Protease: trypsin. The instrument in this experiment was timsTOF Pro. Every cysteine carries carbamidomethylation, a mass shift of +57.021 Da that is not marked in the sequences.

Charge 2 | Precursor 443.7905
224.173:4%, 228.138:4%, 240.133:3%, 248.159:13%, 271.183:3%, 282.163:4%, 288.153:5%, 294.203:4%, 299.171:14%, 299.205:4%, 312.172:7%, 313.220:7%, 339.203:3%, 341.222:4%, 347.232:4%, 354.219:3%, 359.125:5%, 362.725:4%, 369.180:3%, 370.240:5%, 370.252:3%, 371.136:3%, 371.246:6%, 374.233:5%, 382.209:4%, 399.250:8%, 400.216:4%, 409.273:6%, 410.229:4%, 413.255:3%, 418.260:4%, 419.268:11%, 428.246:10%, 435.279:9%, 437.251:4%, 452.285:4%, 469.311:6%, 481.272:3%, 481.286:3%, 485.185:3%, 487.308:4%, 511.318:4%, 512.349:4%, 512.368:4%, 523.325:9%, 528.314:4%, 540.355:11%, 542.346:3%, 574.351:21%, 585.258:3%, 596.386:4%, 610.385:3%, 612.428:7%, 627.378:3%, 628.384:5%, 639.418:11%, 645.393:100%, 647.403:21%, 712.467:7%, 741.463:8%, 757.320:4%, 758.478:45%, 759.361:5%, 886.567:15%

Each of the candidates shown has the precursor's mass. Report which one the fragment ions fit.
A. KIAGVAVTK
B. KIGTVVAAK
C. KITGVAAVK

Answer: A
b and y ions matched in the spectrum: 11 for A, 3 for B and 2 for C.

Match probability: 0.99
Identified fragments:
645.393	y7
758.478	y8
574.351	y6
886.567	parent
299.171	internal AGVA
248.159	y2
639.418	b7
540.355	b6
523.325	b6-17
435.279	parent-17(2+)
741.463	y8-17
313.220	b3
469.311	b5
370.240	b4
347.232	y3
452.285	b5-17
224.173	b2-18
512.349	a6
418.260	y4
627.378	y7-18